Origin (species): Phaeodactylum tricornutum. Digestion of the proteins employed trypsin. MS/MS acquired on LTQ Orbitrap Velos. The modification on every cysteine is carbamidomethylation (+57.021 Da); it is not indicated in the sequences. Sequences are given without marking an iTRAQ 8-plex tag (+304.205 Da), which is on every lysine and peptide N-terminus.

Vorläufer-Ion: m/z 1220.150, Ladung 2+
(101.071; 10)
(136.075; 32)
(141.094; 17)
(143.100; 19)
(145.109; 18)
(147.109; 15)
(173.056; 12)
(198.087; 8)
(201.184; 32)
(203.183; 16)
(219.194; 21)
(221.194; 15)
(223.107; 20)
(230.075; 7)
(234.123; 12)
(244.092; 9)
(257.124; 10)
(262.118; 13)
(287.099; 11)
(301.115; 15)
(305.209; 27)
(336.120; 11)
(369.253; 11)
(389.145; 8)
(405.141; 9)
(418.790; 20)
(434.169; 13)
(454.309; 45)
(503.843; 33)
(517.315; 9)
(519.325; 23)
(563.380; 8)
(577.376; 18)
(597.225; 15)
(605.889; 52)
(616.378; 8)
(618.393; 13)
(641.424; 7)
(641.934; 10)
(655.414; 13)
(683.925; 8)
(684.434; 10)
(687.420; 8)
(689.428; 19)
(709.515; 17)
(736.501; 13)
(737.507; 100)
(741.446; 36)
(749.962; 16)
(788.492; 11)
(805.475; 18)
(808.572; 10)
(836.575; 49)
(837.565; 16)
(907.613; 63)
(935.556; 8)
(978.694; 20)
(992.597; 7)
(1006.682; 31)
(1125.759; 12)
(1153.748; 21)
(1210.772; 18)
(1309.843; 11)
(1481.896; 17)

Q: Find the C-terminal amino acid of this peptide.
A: That is phenylalanine (F).

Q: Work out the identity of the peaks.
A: b1 +K (737.507); b2 +V (836.575); b3 +A (907.613); b4 +V (1006.682); b5 +F (1153.748); b6 +G (1210.772); b7 +V (1309.843); b8++ +G (683.925); b9 +D (1481.896); b9++ (741.446); b10++ +Q (805.475); y2-H2O (262.118); y4-H2O (434.169); y5-H2O (597.225); a1 (709.515); a5 (1125.759); internal GDN (287.099); internal GDQ (301.115); internal YGD (336.120); immonium Q (101.071); immonium Y (136.075); cleaved tag (305.209)

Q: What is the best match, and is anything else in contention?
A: KVAVFGVGDQQSYGDNF, firm, 99%